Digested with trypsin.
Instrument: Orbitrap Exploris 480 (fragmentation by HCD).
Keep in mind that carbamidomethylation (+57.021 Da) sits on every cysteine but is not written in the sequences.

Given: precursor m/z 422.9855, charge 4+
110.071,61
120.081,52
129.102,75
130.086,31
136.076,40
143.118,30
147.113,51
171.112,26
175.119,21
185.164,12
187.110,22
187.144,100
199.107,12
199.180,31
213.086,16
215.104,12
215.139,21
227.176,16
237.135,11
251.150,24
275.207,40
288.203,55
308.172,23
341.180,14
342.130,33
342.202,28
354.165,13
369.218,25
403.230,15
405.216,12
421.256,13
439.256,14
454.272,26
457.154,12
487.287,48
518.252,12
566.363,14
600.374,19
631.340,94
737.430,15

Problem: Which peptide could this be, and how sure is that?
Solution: LLDPEDVAVHLPDKK
P(correct): 99%

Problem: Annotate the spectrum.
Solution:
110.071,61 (imm. H)
120.081,52 (n/a)
129.102,75 (y_1-H2O)
130.086,31 (y_1-NH3)
136.076,40 (n/a)
143.118,30 (n/a)
147.113,51 (y_1)
171.112,26 (n/a)
175.119,21 (n/a)
185.164,12 (n/a)
187.110,22 (y_3-NH3 2+)
187.144,100 (n/a)
199.107,12 (n/a)
199.180,31 (a_2)
213.086,16 (n/a)
215.104,12 (n/a)
215.139,21 (n/a)
227.176,16 (b_2)
237.135,11 (n/a)
251.150,24 (n/a)
275.207,40 (y_2)
288.203,55 (n/a)
308.172,23 (int AVH)
341.180,14 (int PDK)
342.130,33 (int DPE)
342.202,28 (b_3)
354.165,13 (n/a)
369.218,25 (y_6 2+)
403.230,15 (n/a)
405.216,12 (n/a)
421.256,13 (int AVHL)
439.256,14 (b_4)
454.272,26 (y_8 2+)
457.154,12 (int DPED)
487.287,48 (y_4)
518.252,12 (n/a)
566.363,14 (n/a)
600.374,19 (y_5)
631.340,94 (n/a)
737.430,15 (y_6)

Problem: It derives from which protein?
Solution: Utrophin (Utrn, E9Q6R7), residues 227 to 241; number of other genes with the same peptide: 1.

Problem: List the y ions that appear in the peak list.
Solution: y1, y2, y4, y5, y6 and y8.

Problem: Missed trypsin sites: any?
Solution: 1, after K14.